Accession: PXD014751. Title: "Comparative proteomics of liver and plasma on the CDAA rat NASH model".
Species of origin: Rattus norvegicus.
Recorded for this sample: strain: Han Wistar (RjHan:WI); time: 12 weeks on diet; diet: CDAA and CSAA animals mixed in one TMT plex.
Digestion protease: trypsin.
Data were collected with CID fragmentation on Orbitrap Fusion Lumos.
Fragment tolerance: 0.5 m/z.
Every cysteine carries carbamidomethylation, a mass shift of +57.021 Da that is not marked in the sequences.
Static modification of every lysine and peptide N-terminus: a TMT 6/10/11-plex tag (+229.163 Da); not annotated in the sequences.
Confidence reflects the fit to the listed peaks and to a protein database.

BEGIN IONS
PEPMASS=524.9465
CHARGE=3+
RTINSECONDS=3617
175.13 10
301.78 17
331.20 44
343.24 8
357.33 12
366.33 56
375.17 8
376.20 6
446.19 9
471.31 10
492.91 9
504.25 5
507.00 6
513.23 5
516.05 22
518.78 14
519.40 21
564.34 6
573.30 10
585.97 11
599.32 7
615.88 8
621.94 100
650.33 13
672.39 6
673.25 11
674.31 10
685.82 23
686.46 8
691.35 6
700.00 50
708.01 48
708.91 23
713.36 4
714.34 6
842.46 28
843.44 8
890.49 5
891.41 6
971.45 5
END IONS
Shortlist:
#1 IQQNEERDGVR (confident)
PTMs: only the fixed ones; Monoisotopic mass: 1571.8219 Da; Precursor mass error: -2.7 ppm; Share of listed intensity explained: 60%; Bond coverage: 9 of 10; Measured neutral mass: 1571.818 Da
Fragment matches:
mz,ion
175.13,y1
331.20,y3
446.19,y4
301.78,y5(2+)
366.33,y6(2+)
615.88,y10(2+)
343.24,b1
471.31,b2
599.32,b3
842.46,b5
971.45,b6
564.34,b7(2+)
621.94,b8(2+)
650.33,b9(2+)
700.00,b10(2+)
714.34,y6-NH3
357.33,y6-H2O(2+) or b4(2+)
843.44,b5 M+1